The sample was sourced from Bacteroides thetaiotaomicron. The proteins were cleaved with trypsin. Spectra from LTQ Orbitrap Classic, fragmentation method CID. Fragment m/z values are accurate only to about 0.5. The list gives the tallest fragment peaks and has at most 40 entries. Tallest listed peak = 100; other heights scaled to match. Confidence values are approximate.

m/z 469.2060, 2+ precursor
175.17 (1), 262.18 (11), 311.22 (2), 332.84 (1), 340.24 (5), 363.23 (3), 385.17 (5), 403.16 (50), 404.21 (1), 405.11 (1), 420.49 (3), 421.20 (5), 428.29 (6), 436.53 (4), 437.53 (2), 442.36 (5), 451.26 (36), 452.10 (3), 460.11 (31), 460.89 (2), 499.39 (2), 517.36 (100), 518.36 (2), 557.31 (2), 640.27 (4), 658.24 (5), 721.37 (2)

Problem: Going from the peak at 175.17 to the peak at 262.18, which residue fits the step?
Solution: The residue mass of serine (S) is 87.03, which matches the gap of 87.01.

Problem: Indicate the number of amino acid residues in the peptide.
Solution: 9 residues in total.

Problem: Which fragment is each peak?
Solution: 175.17: y1, 262.18: y2, 363.23: y3, 403.16: b4-H2O, 421.20: b4, 460.11: parent-H2O++, 517.36: y5, 557.31: b6-H2O, 658.24: b7-H2O, 721.37: y7

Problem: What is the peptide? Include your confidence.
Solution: ESGM(ox)PGTSR
P(correct): 0.99

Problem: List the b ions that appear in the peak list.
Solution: b4.

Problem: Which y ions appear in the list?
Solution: y1, y2, y3, y5 and y7.

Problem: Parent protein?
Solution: Large ribosomal subunit protein bL33 (rpmG, Q8A9A0), residues 21 to 29.